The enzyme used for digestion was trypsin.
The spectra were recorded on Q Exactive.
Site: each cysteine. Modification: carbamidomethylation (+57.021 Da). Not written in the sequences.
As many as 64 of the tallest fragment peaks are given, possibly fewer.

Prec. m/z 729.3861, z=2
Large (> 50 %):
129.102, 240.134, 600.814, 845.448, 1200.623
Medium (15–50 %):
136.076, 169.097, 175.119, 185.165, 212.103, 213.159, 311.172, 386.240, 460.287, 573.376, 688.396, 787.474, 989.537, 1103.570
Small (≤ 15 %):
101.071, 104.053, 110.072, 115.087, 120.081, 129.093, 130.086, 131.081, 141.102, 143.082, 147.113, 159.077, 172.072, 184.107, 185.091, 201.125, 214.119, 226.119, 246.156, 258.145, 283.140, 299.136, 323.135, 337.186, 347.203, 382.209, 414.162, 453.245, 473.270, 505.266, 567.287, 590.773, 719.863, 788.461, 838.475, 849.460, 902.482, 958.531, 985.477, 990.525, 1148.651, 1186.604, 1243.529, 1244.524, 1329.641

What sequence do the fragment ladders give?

The precursor at m/z 729.3861, charge 2+, has a neutral mass of 1456.758 Da.

In the y series, reading runs from the C-terminus and begins at water plus a proton (19.018):
y1 175.119: +156.101 = R
y2 246.156: +71.037 = A
y3 347.203: +101.047 = T
y4 460.287: +113.084 = L/I
y5 573.376: +113.089 = L/I
y6 688.396: +115.020 = D
y7 787.474: +99.078 = V
y8 902.482: +115.008 = D
y10 1103.570: +201.088 = a mass that would fit N + S
y11 1200.623: +97.053 = P
Going from the last y ion to the whole peptide (MH+): 257.14 = a mass that would fit E + K, or R + T

These singly charged ions give only part of the sequence: (257.14 Da)P(201.088 Da)DVDLLTAR. Each L may be isoleucine.

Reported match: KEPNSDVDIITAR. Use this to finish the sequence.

257.14: KE, 257.138 by calculation
201.088: NS, 201.075 by calculation
Whole peptide: calculated 1456.752 Da, measured 1456.758.

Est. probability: 99%
Explained peaks:
| m/z | ion |
|---|---|
| 175.119 | y1 |
| 240.134 | b2-H2O |
| 246.156 | y2 |
| 258.145 | b2 |
| 299.136 | int PNS |
| 337.186 | b3-H2O |
| 347.203 | y3 |
| 414.162 | int PNSD |
| 460.287 | y4 |
| 573.376 | y5 |
| 600.814 | y11 2+ |
| 688.396 | y6 |
| 787.474 | y7 |
| 902.482 | y8 |
| 989.537 | y9 |
| 1103.570 | y10 |
| 1200.623 | y11 |